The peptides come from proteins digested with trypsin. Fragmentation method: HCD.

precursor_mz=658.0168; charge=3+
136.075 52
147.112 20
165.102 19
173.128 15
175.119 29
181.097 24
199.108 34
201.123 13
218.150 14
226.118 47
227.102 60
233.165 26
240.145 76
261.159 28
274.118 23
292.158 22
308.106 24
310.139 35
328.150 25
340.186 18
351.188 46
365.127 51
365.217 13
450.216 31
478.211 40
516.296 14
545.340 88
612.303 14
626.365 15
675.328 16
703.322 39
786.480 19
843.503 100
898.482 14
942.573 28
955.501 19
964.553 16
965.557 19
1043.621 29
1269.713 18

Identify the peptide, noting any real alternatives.
1) FC(cam)GLPQPETVGQLGTVLR | very strong

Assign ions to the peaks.
843.503: y8, 545.340: y5, 365.127: b3, 478.211: b4, 703.322: b6, 310.139: internal-PET-H2O, 450.216: a4, 175.119: y1, 1043.621: y10, 942.573: y9, 328.150: internal-PET, 308.106: b2, 786.480: y7, 1269.713: y12, 675.328: a6

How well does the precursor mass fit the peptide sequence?
Taking 658.0155 as the calculated m/z, the error equals +1.9 ppm.

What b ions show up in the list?
b2, b3, b4 and b6.

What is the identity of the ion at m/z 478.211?
At m/z 478.211 the ion is b4, which denotes the first 4 residues (FCGL), charge 1+.

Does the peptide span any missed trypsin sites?
No.